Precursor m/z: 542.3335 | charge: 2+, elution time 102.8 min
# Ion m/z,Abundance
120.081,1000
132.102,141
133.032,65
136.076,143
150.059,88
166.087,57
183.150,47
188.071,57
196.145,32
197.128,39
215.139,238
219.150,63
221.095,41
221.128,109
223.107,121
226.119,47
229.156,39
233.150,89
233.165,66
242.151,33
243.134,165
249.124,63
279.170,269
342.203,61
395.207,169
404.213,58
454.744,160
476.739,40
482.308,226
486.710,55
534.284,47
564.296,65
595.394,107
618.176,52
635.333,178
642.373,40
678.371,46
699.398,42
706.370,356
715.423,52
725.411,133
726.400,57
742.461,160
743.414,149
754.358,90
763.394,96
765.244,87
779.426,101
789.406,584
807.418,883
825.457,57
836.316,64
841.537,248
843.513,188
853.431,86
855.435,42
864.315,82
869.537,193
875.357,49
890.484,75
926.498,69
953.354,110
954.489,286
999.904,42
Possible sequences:
1. IEVFLPPRL (0.99)
PTMs: none
Chemical formula: C53H86N12O12
Intensity explained: 27%
Taxon: Homo sapiens
Neutral mass: 1082.652 Da
What each peak is:
120.081 → Imm-F
132.102 → y1+
215.139 → a2+
243.134 → b2+
342.203 → b3+
482.308 → y4+
595.394 → y5+
742.461 → y6+
841.537 → y7+

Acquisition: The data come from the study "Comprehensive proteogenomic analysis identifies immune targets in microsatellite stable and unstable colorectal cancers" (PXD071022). In terms of species, the sample is from Homo sapiens. Conditions of this sample: material: primary tumor tissue (large intestine); clinical group: colorectal adenocarcinoma; extract: HLA class I peptides (W6/32 immunoprecipitation). Enzyme: none (no digestion step). MS instrument: Orbitrap Ascend.